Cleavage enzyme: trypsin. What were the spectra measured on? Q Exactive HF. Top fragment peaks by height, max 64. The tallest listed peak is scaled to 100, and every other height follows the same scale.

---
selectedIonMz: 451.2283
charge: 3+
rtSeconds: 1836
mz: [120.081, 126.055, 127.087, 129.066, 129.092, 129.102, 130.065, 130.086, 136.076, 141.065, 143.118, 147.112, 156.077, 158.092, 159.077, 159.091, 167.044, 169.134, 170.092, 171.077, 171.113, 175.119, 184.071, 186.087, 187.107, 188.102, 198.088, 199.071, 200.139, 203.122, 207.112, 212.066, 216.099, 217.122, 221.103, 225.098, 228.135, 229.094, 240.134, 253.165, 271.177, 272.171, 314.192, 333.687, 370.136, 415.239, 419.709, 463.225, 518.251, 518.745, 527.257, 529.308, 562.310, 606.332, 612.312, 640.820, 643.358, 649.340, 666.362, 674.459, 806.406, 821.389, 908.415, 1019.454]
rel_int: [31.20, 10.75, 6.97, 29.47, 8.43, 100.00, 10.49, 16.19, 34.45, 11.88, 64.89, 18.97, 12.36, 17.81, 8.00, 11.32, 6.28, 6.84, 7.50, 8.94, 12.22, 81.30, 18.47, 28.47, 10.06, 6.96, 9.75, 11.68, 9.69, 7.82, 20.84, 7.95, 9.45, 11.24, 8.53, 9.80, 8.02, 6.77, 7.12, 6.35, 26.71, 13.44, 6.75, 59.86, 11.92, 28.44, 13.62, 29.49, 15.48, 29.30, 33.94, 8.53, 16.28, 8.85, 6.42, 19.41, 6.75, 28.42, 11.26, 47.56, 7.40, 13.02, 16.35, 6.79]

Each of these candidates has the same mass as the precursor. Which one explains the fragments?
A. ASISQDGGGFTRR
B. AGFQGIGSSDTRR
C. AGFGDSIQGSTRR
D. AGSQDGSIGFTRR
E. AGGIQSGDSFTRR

AGGIQSGDSFTRR, option E. Count of matched b and y ions: 3 for A, 4 for B, 4 for C, 5 for D and 10 for E.

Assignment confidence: 99%
Marked peaks: imm(F) 120.081, b(2) 129.066, internal GI-CO 143.118, a(3) 158.092, internal GI 171.113, y(1) 175.119, b(3) 186.087, internal QS-CO 188.102, internal QS-H2O 198.088, internal QS 216.099, internal GGI 228.135, y(2)-NH3 314.192, y(5)++ 333.687, y(3)-NH3 415.239, y(7)++ 419.709, y(8)++ 463.225, y(9)-H2O++ 518.251, y(9)-NH3++ 518.745, y(9)++ 527.257, y(4)-NH3 562.310, y(11)++ 612.312, y(12)++ 640.820, y(5)-NH3 649.340, y(5) 666.362, y(7)-NH3 821.389, y(8)-NH3 908.415